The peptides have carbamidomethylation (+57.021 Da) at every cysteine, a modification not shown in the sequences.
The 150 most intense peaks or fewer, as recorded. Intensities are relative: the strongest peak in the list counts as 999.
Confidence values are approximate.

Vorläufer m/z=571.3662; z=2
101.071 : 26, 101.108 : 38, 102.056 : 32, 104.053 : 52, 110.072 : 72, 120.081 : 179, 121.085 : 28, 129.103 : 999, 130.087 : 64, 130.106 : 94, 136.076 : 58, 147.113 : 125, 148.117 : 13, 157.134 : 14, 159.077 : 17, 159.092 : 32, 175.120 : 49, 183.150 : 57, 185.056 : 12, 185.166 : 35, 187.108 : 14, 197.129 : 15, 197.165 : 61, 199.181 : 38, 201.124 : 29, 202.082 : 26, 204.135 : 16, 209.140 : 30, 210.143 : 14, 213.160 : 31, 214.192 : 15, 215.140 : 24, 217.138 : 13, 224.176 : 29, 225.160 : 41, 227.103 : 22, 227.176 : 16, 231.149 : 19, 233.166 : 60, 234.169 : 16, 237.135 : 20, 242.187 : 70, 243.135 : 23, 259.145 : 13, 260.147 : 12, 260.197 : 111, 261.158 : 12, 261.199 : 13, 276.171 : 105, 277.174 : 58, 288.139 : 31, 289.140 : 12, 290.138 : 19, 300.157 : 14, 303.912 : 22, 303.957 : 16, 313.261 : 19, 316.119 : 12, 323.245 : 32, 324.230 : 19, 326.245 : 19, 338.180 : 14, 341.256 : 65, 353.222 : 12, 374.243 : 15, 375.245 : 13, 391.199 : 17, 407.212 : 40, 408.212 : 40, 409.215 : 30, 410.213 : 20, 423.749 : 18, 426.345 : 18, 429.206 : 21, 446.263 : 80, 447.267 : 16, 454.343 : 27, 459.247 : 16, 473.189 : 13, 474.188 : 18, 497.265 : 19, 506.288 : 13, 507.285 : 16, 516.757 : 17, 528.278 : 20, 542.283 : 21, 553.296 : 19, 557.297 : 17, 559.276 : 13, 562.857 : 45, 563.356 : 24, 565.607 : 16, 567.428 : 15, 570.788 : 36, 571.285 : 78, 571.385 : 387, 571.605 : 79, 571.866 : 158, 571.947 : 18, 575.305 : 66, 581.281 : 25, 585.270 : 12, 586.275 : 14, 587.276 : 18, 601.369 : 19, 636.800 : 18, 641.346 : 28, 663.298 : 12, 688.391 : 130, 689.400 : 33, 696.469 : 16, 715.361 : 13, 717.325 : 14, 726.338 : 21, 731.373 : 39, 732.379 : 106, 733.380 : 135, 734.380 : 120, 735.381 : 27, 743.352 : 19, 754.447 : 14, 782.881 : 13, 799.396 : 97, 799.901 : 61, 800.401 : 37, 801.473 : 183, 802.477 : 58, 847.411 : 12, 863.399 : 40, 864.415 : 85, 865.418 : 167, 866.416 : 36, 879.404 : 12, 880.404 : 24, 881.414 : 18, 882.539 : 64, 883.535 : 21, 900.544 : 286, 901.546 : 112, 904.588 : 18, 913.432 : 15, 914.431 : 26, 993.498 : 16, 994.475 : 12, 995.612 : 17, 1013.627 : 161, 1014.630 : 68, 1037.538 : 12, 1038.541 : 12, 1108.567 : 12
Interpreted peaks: 101.108 is a1; 102.056 is immonium E; 129.103 is y1-H2O; 130.087 is y1-NH3; 130.106 is y1-H2O+i; 147.113 is y1; 148.117 is y1+i; 214.192 is a2; 224.176 is b2-H2O; 225.160 is b2-NH3; 242.187 is b2; 260.197 is y2; 261.199 is y2+i; 300.157 is internal LEG; 313.261 is a3; 323.245 is b3-H2O; 324.230 is b3-NH3; 326.245 is internal LVI; 341.256 is b3; 426.345 is a4; 446.263 is y4; 447.267 is y4+i; 454.343 is b4; 557.297 is y5-H2O; 562.857 is precursor-NH3(2+); 563.356 is precursor-NH3(2+)+i; 567.428 is b5; 575.305 is y5; 688.391 is y6; 689.400 is y6+i; 696.469 is b6; 801.473 is y7; 802.477 is y7+i; 882.539 is b8; 883.535 is b8+i; 900.544 is y8; 901.546 is y8+i; 995.612 is b9; 1013.627 is y9; 1014.630 is y9+i
Candidate peptides:
1. KLVILEGELK, secure, 99%
Molecular formula: C53H96N12O15; Precursor error: +5.3 ppm; Explained intensity: 45%; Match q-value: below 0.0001

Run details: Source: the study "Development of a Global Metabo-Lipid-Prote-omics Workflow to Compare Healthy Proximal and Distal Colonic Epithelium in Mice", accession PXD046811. Sampled organism(s): Mus musculus. The sample: genotype: wild type; health: healthy. Proteolytic enzyme: trypsin. How were the spectra acquired? On Q Exactive HF-X, using HCD.